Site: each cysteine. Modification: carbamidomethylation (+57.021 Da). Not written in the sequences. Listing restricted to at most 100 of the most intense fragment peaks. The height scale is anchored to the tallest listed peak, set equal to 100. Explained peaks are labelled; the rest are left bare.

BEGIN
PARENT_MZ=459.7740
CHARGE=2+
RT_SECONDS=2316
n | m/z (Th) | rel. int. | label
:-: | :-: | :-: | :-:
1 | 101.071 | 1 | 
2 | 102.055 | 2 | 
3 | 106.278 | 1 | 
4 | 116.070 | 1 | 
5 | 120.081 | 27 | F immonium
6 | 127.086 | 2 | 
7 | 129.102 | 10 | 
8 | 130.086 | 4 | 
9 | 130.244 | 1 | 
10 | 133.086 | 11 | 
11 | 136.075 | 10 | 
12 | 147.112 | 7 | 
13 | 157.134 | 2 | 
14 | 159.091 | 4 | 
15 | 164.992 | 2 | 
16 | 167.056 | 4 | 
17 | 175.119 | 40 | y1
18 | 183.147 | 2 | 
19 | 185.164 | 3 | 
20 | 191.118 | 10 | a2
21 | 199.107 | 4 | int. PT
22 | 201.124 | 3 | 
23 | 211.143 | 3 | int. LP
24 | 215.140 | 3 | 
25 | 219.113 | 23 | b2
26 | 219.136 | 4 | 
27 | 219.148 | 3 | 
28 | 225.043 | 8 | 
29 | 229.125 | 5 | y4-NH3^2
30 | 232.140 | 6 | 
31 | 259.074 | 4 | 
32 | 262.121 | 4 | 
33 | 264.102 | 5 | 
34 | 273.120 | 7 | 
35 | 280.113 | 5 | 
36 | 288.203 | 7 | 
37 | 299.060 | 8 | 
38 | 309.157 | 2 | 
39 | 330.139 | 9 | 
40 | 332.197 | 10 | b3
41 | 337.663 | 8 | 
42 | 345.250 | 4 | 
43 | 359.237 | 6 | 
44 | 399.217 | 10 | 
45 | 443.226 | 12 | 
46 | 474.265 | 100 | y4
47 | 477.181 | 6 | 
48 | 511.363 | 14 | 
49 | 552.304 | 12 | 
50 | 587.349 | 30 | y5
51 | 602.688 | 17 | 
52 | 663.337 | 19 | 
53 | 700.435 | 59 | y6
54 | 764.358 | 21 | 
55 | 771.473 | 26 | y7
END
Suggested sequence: FALLPTTR
Est. probability: 0.70
Other possibilities: AFLIDAIR (confidence 0.10)

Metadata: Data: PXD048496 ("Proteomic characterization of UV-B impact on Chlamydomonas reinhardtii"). Species: Chlamydomonas reinhardtii. The sample: material: cells, membrane-enriched pellet; treatment: control (UV-B blocked); time: 16 h; medium: High Salt Medium. Peptides were generated by digestion with trypsin. Which instrument? Q Exactive HF.